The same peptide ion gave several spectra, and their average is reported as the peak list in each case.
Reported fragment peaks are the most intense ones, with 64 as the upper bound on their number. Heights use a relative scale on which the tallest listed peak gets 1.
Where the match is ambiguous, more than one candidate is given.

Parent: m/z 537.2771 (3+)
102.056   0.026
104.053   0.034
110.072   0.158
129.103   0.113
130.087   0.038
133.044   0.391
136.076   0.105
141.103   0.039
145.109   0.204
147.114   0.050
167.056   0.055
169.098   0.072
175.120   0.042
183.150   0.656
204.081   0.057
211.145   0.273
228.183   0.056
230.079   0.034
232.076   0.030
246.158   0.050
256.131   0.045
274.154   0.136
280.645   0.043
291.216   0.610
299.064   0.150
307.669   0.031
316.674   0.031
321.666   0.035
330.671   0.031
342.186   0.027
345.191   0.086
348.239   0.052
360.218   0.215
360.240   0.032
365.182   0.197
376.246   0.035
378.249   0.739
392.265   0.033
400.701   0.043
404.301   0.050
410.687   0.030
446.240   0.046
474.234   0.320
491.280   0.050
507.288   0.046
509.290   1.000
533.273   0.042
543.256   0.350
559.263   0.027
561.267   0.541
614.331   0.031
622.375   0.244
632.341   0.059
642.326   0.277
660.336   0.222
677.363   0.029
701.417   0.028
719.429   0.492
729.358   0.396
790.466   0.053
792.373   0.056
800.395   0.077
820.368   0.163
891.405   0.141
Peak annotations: 291.216: y1 +K(itraq4), 378.249: y2 +S, 509.290: y3 +M, 622.375: y4 +I, 719.429: y5 +P, 360.218: y5^2+, 790.466: y6 +A, 274.154: b1 +(itraq4)-E, 345.191: b2 +A, 474.234: b3 +E, 561.267: b4 +S, 660.336: b5 +V, 820.368: b6 +C(cam), 891.405: b7 +A, 360.240: y2-H2O, 491.280: y3-H2O, 701.417: y5-H2O, 543.256: b4-H2O, 642.326: b5-H2O, 246.158: a1, 446.240: a3, 533.273: a4, 632.341: a5, 792.373: a6, 141.103: internal-AP-CO, 169.098: internal-AP, 183.150: internal-PI-CO, 204.081: internal-C(cam)A-CO, 211.145: internal-PI, 232.076: internal-C(cam)A, 342.186: internal-PIM, 102.056: imm. E, 104.053: imm. M, 133.044: imm. C(cam), 145.109: intact tag
Putative peptide: (itraq4)-EAESVC(cam)APIMSK(itraq4)
Certainty: near certain
Molecular formula: C62[13C]6H116N16[15N]2O22S2
Theoretical neutral mass: 1608.8095 Da
Residues the ladder does not order: none

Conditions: Sample organism: Plasmodium falciparum. These are HCD spectra.